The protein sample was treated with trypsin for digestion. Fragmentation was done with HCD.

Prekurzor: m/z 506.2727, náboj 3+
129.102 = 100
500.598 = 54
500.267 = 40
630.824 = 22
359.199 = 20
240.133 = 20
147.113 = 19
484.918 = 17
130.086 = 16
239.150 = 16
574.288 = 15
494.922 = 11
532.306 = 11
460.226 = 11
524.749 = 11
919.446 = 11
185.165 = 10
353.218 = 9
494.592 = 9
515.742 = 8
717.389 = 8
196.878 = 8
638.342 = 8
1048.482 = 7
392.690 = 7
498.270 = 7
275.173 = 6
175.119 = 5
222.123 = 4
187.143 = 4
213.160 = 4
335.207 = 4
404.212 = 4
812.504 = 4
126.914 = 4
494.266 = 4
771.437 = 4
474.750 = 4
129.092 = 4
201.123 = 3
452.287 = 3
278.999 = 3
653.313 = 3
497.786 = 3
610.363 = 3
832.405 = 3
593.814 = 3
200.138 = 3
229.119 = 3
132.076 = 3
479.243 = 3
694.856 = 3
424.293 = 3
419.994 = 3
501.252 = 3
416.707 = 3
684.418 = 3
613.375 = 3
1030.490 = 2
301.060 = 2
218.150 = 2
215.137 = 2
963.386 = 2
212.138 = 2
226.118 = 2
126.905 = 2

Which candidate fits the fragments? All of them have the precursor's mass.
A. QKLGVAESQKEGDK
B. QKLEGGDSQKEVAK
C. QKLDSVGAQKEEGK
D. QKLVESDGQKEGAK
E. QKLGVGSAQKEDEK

The peptide is QKLVESDGQKEGAK (D).

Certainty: 0.99
Fragment assignments: y1+ = 147.113 | y2+ = 218.150 | y3+ = 275.173 | y4+ = 404.212 | y5+ = 532.306 | y7+ = 717.389 | y7++ = 359.199 | y8+ = 832.405 | y8++ = 416.707 | y9+ = 919.446 | y9++ = 460.226 | y10+ = 1048.482 | y10++ = 524.749 | y11++ = 574.288 | y12++ = 630.824 | y1-H2O+ = 129.102 | y1-NH3+ = 130.086 | y2-H2O+ = 200.138 | y2-NH3+ = 201.123 | y10-H2O+ = 1030.490 | y10-H2O++ = 515.742 | b2-H2O+ = 239.150 | b2-NH3+ = 240.133 | b3-NH3+ = 353.218 | b4-NH3+ = 452.287 | precursor-H2O+++ = 500.267 | precursor-NH3+++ = 500.598 | int. LV-CO = 185.165 | int. LV = 213.160 | int. VE = 229.119